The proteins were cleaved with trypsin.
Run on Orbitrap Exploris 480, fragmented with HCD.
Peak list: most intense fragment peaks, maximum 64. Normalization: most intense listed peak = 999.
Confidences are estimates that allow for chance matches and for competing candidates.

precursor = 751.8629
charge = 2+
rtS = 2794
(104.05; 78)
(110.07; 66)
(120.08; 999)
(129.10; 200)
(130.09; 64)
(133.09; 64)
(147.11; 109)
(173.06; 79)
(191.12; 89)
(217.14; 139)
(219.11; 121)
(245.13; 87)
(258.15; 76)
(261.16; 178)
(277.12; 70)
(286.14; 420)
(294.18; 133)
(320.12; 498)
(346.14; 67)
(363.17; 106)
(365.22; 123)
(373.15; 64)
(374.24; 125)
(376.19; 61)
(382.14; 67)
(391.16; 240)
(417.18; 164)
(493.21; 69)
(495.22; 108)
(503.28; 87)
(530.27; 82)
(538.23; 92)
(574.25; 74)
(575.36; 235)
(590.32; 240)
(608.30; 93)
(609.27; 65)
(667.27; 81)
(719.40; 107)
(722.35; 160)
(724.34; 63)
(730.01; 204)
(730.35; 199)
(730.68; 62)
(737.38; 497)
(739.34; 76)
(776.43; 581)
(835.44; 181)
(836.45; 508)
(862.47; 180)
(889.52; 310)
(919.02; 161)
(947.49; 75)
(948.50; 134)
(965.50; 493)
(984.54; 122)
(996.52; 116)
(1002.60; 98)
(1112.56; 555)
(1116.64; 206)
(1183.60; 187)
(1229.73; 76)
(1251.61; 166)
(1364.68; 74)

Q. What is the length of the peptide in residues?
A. Length: 13 residues.

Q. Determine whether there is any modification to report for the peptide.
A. None.

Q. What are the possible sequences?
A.
1. GDFAFEVFSELNK (0.99)

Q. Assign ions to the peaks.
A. 147.11 y1, 261.16 y2, 374.24 y3, 503.28 y4, 590.32 y5, 737.38 y6, 836.45 y7, 965.50 y8, 1112.56 y9, 1183.60 y10, 173.06 b2, 320.12 b3, 391.16 b4, 538.23 b5, 667.27 b6, 129.10 y1-H2O, 130.09 y1-NH3, 947.49 y8-H2O, 373.15 b4-H2O, 363.17 a4, 191.12 internal-FA-CO, 219.11 internal-FA, 277.12 internal-FE, 376.19 internal-FEV, 495.22 internal-FAFE, 120.08 F immonium
Likely co-fragmented peptide: GDIMLLEDHINLLGGSPLAFK (3+, m/z 751.74): 286.14 b3, 294.18 y2, 365.22 y3, 417.18 b4, 530.27 b5, 575.36 y5, 776.43 y8, 889.52 y9, 1002.60 y10, 1116.64 y11, 1229.73 y12, 1251.61 b11